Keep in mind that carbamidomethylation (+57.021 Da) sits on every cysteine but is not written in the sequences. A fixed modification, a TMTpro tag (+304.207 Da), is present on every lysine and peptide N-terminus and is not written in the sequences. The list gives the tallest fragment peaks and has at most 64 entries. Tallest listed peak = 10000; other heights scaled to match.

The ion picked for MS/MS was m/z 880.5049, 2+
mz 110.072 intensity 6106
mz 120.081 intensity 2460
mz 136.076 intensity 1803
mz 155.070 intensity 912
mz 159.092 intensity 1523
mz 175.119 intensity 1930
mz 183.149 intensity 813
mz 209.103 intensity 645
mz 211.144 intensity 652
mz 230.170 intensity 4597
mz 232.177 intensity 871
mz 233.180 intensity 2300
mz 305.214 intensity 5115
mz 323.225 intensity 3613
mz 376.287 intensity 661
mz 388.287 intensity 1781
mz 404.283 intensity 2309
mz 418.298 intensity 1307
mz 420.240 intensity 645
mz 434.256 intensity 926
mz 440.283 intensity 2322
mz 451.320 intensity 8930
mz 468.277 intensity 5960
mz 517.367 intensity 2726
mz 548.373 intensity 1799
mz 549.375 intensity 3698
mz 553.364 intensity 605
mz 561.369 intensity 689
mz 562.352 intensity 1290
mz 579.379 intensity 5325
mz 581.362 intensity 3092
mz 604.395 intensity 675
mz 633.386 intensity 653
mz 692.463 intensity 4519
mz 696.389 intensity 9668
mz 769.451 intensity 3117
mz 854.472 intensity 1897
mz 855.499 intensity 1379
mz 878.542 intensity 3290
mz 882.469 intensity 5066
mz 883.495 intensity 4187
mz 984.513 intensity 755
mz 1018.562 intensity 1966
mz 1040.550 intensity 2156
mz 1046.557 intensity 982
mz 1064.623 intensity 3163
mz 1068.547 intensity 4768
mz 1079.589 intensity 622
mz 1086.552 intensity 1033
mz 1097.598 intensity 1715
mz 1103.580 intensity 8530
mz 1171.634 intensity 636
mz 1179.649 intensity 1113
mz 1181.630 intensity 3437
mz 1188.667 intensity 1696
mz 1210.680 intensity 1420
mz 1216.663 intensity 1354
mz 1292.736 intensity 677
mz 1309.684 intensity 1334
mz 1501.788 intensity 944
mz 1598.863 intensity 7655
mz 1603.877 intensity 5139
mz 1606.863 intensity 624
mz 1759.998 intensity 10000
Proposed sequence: YIDWWIQK
Est. probability: 99%
Theoretical neutral mass: 1758.9954 Da
Matched intensity: 51%
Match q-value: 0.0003
Protein match: Cullin-9 (LOC103064951, A0A9F5J6G6)
Organism: Python bivittatus
Neutral mass: 1758.995 Da
Ions assigned:
- 451.320: y1 +K
- 579.379: y2 +Q
- 692.463: y3 +I
- 878.542: y4 +W
- 1064.623: y5 +W
- 1179.649: y6 +D
- 1292.736: y7 +I
- 468.277: b1 +Y
- 581.362: b2 +I
- 696.389: b3 +D
- 882.469: b4 +W
- 1068.547: b5 +W
- 1181.630: b6 +I
- 1309.684: b7 +Q
- 561.369: y2-H2O
- 562.352: y2-NH3
- 440.283: a1
- 553.364: a2
- 854.472: a4
- 1040.550: a5
- 1759.998: prec
- 136.076: Imm-Y
- 159.092: Imm-W
- 305.214: cleaved tag

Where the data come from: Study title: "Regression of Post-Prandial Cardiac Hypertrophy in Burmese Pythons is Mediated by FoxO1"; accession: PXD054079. The sample was sourced from Python bivittatus. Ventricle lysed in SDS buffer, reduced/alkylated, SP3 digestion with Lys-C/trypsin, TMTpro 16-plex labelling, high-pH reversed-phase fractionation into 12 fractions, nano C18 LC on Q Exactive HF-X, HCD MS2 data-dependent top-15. The proteins had been digested by trypsin. Acquisition was done on Q Exactive HF-X. The peak lists were processed by MaxQuant, which moves fragments of known charge to their 1+ m/z.